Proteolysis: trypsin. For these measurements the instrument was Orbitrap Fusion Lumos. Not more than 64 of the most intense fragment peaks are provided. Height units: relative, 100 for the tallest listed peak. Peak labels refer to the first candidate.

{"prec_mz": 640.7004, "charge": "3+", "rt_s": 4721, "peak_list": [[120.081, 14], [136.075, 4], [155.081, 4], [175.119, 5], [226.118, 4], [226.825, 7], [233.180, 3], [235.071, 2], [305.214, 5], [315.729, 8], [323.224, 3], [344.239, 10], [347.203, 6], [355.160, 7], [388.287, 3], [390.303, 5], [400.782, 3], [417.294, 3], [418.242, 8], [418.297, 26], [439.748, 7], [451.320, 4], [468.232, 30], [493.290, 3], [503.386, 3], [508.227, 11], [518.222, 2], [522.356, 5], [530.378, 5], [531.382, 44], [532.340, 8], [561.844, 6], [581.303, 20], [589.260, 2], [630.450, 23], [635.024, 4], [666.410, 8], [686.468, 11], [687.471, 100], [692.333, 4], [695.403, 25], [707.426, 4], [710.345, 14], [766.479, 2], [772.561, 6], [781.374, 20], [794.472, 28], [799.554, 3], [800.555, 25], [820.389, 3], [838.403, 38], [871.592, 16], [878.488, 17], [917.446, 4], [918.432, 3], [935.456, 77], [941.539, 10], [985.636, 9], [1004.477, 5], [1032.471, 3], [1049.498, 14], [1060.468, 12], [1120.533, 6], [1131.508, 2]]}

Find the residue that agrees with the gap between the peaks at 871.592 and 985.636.
Gap of 114.044 observed, consistent with residue mass 114.043 for asparagine (N).

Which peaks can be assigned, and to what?
136.075: Imm-Y, 155.081: internal PG, 175.119: y1, 226.118: internal PGA, 305.214: whole tag, 347.203: y3, 355.160: internal PGAE, 390.303: a1, 418.242: y4, 418.297: b1, 468.232: y9^2, 503.386: a2, 518.222: internal PGAEY, 531.382: b2, 581.303: y5, 589.260: internal PGAEYA, 630.450: b3, 635.024: precursor-NH3^3, 687.471: b4, 692.333: y6-H2O, 710.345: y6, 772.561: a5, 800.555: b5, 820.389: y8-H2O, 838.403: y8, 871.592: b6, 917.446: y9-H2O, 918.432: y9-NH3, 935.456: y9, 985.636: b7, 1032.471: y10-NH3, 1049.498: y10, 1120.533: y11

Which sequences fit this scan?
* (+304.21)-LIVGLANPGAEYAATR: 99%

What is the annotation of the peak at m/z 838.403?
The peak at m/z 838.403 is the ion y8, which here means the last 8 residues (GAEYAATR), charge 1+.

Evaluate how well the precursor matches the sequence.
By calculation the m/z is 640.7006, which means an error of -0.4 ppm.

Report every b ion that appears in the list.
b1, b2, b3, b4, b5, b6 and b7.